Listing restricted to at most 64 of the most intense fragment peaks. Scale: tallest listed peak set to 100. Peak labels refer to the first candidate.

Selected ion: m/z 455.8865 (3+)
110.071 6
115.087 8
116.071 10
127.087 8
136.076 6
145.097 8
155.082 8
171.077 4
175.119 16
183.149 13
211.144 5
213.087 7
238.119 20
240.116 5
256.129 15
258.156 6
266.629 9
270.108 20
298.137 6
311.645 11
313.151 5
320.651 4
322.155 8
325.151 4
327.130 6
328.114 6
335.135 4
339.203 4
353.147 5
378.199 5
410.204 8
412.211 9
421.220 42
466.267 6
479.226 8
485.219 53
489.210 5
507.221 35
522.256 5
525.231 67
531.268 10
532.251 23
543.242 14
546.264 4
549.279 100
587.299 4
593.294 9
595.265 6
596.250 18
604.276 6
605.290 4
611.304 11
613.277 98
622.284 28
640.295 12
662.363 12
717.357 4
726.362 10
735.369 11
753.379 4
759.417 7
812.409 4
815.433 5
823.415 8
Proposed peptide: no peptide assigned
Observed mass: 1364.638 Da

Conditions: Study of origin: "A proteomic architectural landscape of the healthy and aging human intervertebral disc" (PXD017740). Sample from Homo sapiens. Recorded for this sample: material: intervertebral disc; extract: 4M guanidine hydrochloride extract, tryptic peptides; fraction: high pH reversed-phase fraction 2. Proteins were proteolysed with trypsin. Instrument and fragmentation method: Orbitrap Fusion Lumos, HCD.